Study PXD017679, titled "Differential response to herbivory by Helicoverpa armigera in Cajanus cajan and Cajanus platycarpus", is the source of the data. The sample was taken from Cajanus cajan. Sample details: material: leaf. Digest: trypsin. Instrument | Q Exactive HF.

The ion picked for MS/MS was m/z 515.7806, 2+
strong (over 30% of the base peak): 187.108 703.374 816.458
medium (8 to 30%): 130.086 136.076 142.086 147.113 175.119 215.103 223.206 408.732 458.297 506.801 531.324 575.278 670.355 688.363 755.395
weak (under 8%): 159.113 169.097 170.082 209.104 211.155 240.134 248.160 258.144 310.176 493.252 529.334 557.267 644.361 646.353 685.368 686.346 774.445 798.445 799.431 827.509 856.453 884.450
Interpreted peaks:
  130.086 y_1-17
  147.113 y_1
  187.108 a_2
  215.103 b_2
  258.144 y_2-18
  310.176 b_3-18
  408.732 y_7^2+
  531.324 y_4
  646.353 y_5
  685.368 y_6-18
  686.346 y_6-17
  703.374 y_6
  798.445 y_7-18
  799.431 y_7-17
  816.458 y_7
  856.453 a_8
  884.450 b_8
Best candidate: DVLGDRVEK
P(correct): 99%
Modifications: none
Precursor mass error: +1.1 ppm
Cleavages seen: 5 of 8
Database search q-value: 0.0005
Protein: Heat shock cognate protein 80 (KK1_006121, A0A151U2G9)
Residues: 548-556
Taxon: Cajanus cajan
Precursor neutral mass: 1029.547 Da
Order taken from the database: D1-V2, R6-E8